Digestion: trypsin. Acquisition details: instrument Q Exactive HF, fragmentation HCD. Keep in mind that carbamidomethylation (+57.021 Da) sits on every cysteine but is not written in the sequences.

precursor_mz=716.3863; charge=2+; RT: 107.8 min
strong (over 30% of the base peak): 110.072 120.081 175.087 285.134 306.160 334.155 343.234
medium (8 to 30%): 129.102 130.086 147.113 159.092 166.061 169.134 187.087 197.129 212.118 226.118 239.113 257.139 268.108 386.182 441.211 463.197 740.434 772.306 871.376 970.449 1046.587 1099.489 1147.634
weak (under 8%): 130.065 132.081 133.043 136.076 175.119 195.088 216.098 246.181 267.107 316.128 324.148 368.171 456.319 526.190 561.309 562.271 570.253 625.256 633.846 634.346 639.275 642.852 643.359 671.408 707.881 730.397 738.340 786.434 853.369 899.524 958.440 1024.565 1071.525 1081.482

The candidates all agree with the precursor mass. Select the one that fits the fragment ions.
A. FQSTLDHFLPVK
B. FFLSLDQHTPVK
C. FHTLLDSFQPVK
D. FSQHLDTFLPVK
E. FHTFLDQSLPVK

Answer: E

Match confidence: secure
Assigned peaks: 147.113 y1 | 246.181 y2 | 343.234 y3 | 456.319 y4 | 671.408 y6 | 786.434 y7 | 899.524 y8 | 1046.587 y9 | 1147.634 y10 | 642.852 y11++ | 285.134 b2 | 386.182 b3 | 129.102 y1-H2O | 130.086 y1-NH3 | 633.846 y11-H2O++ | 368.171 b3-H2O | 958.440 b8-H2O | 1071.525 b9-H2O | 257.139 a2 | 169.134 int(PV-CO) | 197.129 int(PV) | 216.098 int(QS) | 239.113 int(HT) | 110.072 imm. H | 120.081 imm. F | 634.346 y11-H2O++ iso1 | 643.359 y11++ iso1